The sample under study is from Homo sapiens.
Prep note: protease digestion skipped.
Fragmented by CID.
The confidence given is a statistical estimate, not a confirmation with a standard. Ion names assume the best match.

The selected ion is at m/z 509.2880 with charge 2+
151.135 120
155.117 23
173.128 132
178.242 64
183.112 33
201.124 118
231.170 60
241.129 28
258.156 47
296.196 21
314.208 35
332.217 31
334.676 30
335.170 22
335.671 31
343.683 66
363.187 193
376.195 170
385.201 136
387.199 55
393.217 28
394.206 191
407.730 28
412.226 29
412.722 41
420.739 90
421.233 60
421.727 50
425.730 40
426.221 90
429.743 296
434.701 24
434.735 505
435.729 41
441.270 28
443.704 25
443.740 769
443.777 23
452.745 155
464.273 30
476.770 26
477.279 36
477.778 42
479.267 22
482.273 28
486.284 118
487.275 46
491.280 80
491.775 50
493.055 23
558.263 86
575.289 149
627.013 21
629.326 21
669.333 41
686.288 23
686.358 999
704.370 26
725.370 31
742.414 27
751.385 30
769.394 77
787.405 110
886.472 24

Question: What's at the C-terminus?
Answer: L/I = leucine or isoleucine.

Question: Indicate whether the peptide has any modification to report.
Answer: No reportable modification.

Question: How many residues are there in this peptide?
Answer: 9 residues in total.

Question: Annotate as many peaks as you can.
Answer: 231.170 (y2) | 332.217 (y3) | 258.156 (b2) | 387.199 (b3) | 558.263 (b5) | 686.358 (b6) | 343.683 (b6++) | 787.405 (b7) | 394.206 (b7++) | 886.472 (b8) | 443.740 (b8++) | 314.208 (y3-H2O) | 742.414 (y7-H2O) | 241.129 (b2-NH3) | 669.333 (b6-NH3) | 334.676 (b6-H2O++) | 335.170 (b6-NH3++) | 769.394 (b7-H2O) | 385.201 (b7-H2O++) | 434.735 (b8-H2O++) | 173.128 (TV-CO internal) | 183.112 (TV-H2O internal) | 201.124 (TV internal)

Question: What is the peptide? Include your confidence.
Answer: TRENGKTVI
Estimated probability: 0.99

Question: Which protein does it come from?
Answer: Proteasome subunit alpha type-4 (PSMA4, P25789), residues 217 to 225.

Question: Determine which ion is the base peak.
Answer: Assignment for m/z 686.358: b6, i.e. the first 6 residues (TRENGK), charge 1+.

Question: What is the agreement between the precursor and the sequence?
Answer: Theoretical m/z 509.2880; mass error 0.0 ppm.